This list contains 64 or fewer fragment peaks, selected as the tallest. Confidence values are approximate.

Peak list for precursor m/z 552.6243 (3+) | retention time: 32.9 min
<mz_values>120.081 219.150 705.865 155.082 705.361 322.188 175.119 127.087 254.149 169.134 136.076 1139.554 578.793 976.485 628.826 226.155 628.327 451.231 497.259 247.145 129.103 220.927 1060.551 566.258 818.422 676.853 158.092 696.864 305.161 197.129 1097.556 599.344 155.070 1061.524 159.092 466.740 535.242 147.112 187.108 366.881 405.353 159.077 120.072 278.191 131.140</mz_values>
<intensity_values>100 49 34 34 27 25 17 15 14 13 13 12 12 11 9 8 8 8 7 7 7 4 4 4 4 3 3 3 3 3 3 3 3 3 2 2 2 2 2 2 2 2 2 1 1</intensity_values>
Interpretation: FVGPVYSAIRDEFR
Certainty: near certain
Calculated mass: 1654.8467 Da; Explained intensity: 89%; Backbone bonds with an ion: 9 of 13; Protein: Peptidase A1 domain-containing protein (LOC100809988, I1JGY9); Location: 339-352; Taxon: Glycine max
Assigned peaks: y1 +R 175.12 | y2 +F 322.19 | y3 +E 451.23 | y4 +D 566.26 | y8^2+ 497.26 | y9^2+ +Y 578.79 | y10^2+ +V 628.33 | y11^2+ +P 676.85 | y12^2+ +G 705.36 | b2 +FV 247.15 | y1-NH3 158.09 | y2-NH3 305.16 | y6-NH3 818.42 | y8-NH3 976.49 | y9-NH3 1139.55 | a2 219.15 | internal-GP-CO 127.09 | internal-GP 155.08 | internal-SA 159.08 | internal-PV-CO 169.13 | internal-PV 197.13 | internal-VGP 254.15 | immonium F 120.08 | immonium Y 136.08 | y10^2+ isotope 628.83 | y12^2+ isotope 705.87

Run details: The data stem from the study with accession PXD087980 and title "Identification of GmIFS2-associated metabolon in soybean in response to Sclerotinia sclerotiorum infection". Taxonomy: Glycine max. Recorded for this sample: strain: Williams 82; material: stem; genotype: GmIFS2-YFP transgenic; treatment: Sclerotinia sclerotiorum infection; extract: anti-GFP co-immunoprecipitation. Enzyme: trypsin. Analysis was carried out on Q Exactive.